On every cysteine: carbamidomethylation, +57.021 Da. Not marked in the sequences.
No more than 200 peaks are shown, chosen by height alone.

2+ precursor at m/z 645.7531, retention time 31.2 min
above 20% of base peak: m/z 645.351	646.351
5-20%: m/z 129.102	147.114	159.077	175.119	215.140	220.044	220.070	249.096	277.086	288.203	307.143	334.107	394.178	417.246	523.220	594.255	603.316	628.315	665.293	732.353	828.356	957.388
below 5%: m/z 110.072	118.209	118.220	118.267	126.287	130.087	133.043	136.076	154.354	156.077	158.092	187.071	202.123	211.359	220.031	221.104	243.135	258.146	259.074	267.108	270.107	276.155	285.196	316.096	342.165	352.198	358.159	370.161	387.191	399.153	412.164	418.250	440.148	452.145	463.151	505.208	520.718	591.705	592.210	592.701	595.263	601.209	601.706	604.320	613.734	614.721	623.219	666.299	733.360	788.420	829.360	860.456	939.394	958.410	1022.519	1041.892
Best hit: DAM[Oxidation]EYAAESCK (confidence 99%)
PTMs: oxidation on M3; Error: +1.0 ppm; Backbone bonds with an ion: 9 of 10; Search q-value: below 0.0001; Protein match: Clathrin heavy chain (Chc, P29742); Protein's organism: Drosophila melanogaster
Explained peaks:
m/z 147.11: y1
m/z 307.14: y2
m/z 394.18: y3
m/z 523.22: y4
m/z 594.26: y5
m/z 665.29: y6
m/z 828.36: y7
m/z 187.07: b2
m/z 334.11: b3
m/z 463.15: b4
m/z 129.10: y1-H2O
m/z 130.09: y1-NH3
m/z 505.21: y4-H2O
m/z 939.39: y8-H2O
m/z 270.11: b3-CH4SO
m/z 316.10: b3-H2O
m/z 399.15: b4-CH4SO
m/z 159.08: a2
m/z 440.15: M[Oxidation]EY internal
m/z 133.04: imm C(cam)
m/z 136.08: imm Y
m/z 595.26: y5 13C
m/z 666.30: y6 13C
m/z 829.36: y7 13C

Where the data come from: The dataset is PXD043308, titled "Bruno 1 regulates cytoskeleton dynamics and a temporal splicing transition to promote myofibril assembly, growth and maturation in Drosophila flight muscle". Sample organism: Drosophila melanogaster. Conditions of this sample: material: flight muscle. Digestion was done with trypsin. Note that the data were acquired on Q Exactive HF with HCD fragmentation.